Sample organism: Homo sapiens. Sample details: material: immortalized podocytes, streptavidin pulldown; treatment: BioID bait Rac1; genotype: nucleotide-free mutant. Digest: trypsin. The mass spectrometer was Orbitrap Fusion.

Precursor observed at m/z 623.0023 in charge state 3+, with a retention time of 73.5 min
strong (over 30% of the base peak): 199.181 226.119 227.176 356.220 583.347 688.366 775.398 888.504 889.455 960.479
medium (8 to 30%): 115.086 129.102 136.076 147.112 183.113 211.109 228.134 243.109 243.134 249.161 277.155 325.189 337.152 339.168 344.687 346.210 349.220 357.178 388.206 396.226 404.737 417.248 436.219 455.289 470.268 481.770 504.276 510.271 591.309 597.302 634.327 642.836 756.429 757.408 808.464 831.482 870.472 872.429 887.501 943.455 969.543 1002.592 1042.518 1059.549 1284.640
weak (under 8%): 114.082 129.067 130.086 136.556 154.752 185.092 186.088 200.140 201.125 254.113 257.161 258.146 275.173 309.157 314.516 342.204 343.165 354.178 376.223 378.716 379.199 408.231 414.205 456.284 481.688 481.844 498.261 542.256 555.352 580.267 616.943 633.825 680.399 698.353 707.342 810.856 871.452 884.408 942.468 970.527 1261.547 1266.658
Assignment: LLEVQPQVANSPSSAAQK (99%)
Mods: none | Elemental formula: C80H135N23O28 | Precursor mass error: +0.2 ppm | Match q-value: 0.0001 | Source protein: EH domain-binding protein 1 (EHBP1, Q8NDI1) | Precursor neutral mass: 1865.985 Da
Assignments:
y1: 147.112
y2: 275.173
y3: 346.210
y4: 417.248
y5: 504.276
y6: 591.309
y7: 688.366
y7 2+: 344.687
y8: 775.398
y8 2+: 388.206
y10: 960.479
y11: 1059.549
y13 2+: 642.836
b2: 227.176
b3: 356.220
b4: 455.289
b5: 583.347
b6: 680.399
b7: 808.464
y1-H2O: 129.102
y1-NH3: 130.086
y2-H2O: 257.161
y2-NH3: 258.146
y8-H2O 2+: 379.199
y9-H2O 2+: 436.219
y10-H2O: 942.468
y10-NH3: 943.455
y11-NH3: 1042.518
y13-H2O: 1266.658
y13-H2O 2+: 633.825
y13-NH3 2+: 634.327
y14-NH3 2+: 698.353
a2: 199.181
a5: 555.352
SP internal: 185.092
AN internal: 186.088
VQ-CO internal: 200.140
QP internal: 226.119
VQ internal: 228.134
LE internal: 243.134
VQP internal: 325.189
EVQ-H2O internal: 339.168
LEV internal: 342.204
PSSA internal: 343.165
QPQ internal: 354.178
EVQ internal: 357.178
PQVA internal: 396.226
PQVAN internal: 510.271
PSSAAQ internal: 542.256
PQVANS internal: 597.302